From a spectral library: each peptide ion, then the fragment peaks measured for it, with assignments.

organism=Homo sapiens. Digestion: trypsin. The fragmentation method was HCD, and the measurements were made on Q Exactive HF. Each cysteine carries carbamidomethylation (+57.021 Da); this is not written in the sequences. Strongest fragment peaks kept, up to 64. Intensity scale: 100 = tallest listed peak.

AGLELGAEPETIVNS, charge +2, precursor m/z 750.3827
106.050 12 y1
116.035 12
120.081 7
140.034 18
161.056 15
169.098 7
169.134 7
171.113 14 int GL
185.056 18
185.165 16 int IV-CO
186.040 29
197.092 12
197.128 26 int TI-H2O
200.140 11
202.083 51 y2-H2O
203.066 100 y2-NH3
213.160 27 int IV
214.119 37 int VN
215.139 22 int TI
220.093 91 y2
227.102 35 int EP
229.155 31
242.150 33 b3
243.134 19 int LE
258.109 13 int GAE
300.155 23 int GLE
301.151 17 y3-H2O
302.135 24 y3-NH3
310.140 50 int PET-H2O
319.161 17 y3
325.187 12
326.171 15
328.150 46 int PET
343.198 17 a4
353.182 20 b4-H2O
371.193 54 b4
397.208 13
413.241 20 int GLEL
421.172 17
423.223 24
439.183 16
439.256 19
441.234 34 int PETI
456.283 16 a5
481.242 14
484.277 16 b5
499.253 14
513.306 16 a6
540.302 15 int PETIV
541.300 17 b6
552.268 14
567.313 7
612.336 23 b7
628.294 15
680.325 17
698.336 17
713.383 12 a8
723.367 17 b8-H2O
741.380 58 b8
759.388 13 y7
793.406 7
1050.510 17 b11-H2O
1068.519 19 b11
1074.553 7
Probability correct: 0.99

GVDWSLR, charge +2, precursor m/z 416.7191
101.072 2
101.417 1
102.055 7
106.333 2
110.072 8
112.087 3 Imm-R-NH3
113.465 2
115.087 2
115.296 2
116.071 18
120.081 15
124.248 2
129.102 100 a2
130.065 8
132.081 3
136.076 7
143.082 10
143.118 2
147.113 7
157.097 19 b2
157.134 11
158.093 3 y1-NH3
159.092 18 Imm-W
161.092 10
170.061 2
171.077 7
173.129 7 int SL-CO
175.119 41 y1
187.087 2
189.087 4
199.180 2
201.124 9 int SL
212.576 2
212.589 4
215.139 4
217.375 2
227.175 3
249.098 3
260.197 2
271.177 7 y2-NH3
272.124 2 b3
274.119 10 int WS
288.203 10 y2
302.113 2 int DW
310.731 2
358.209 7 y3-NH3
371.138 2 int DWS-H2O
372.649 2
375.235 20 y3
389.147 2 int DWS
401.286 10
490.499 2
514.371 13
561.314 40 y4
582.341 2
625.408 2
643.414 20
658.329 2
676.342 46 y5
785.693 2
Probability correct: 0.98

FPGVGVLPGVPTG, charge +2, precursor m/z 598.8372
115.087 2
120.081 6 Imm-F
136.076 3
155.082 12
159.076 3 y2-H2O
171.113 30
172.108 7
177.087 22 y2
181.097 2
187.071 7
199.108 45
211.144 2
217.134 3 a2
226.119 20
226.155 11
228.134 4
254.150 18 int PGV
256.129 15 y3-H2O
268.165 2 int LPG
270.181 4 int GVL
274.140 100 y3
283.176 2
302.150 4 b3
311.171 9 int PGVG
325.187 11
328.198 3
339.240 3
356.197 2
367.235 3 int GVLP
373.224 9 a4
382.245 10
394.208 4
401.219 8 b4
410.240 21 int PGVGV
417.250 2
424.256 3
430.229 16 y5
455.266 2
458.240 3 b5
493.277 2
495.330 10
505.314 4
512.286 5
514.303 2
523.324 16 int PGVGVL
527.282 2 y6
529.314 8 a6
539.299 3 b6-H2O
555.294 2
557.309 10 b6
571.324 3
611.356 6
625.371 4
642.397 7 a7
652.381 2 b7-H2O
654.362 3
670.393 10 b7
711.383 4
724.440 4
776.468 2
810.452 3
824.466 8 b9
895.540 2 a10
923.535 6 b10
Probability correct: 0.99

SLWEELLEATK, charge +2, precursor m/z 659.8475
102.625 2
120.081 20
129.102 8 y1-H2O
130.065 4
132.081 5
132.102 12
133.061 3
136.076 11
143.118 4
147.113 8 y1
155.082 3
159.092 100 Imm-W
159.113 10
170.060 18
173.129 61 a2
183.113 5 b2-H2O
183.149 4
185.165 2
187.108 8
201.124 18 b2
211.145 3
216.102 5
231.170 4
242.149 2
243.134 5 int EL
248.161 9 y2
254.149 3
261.295 2
268.819 2
271.108 4
286.176 11
288.135 3 int WE-CO
299.103 12
300.170 2 int LW
302.150 10
314.171 4 int LEA
316.128 10 int WE
319.198 11 y3
372.175 3 int EEL
408.490 2
428.144 3
445.172 3 int WEE
447.184 3
448.240 10 y4
524.345 3
544.230 3
551.279 3 y9-NH3++
554.237 2
561.325 13 y5
674.408 10 y6
741.302 3
759.312 4
803.453 20 y7
854.387 3
872.405 4
914.478 4 y8-H2O
932.495 26 y8
1118.567 10 y9
1131.183 2
Probability correct: 0.99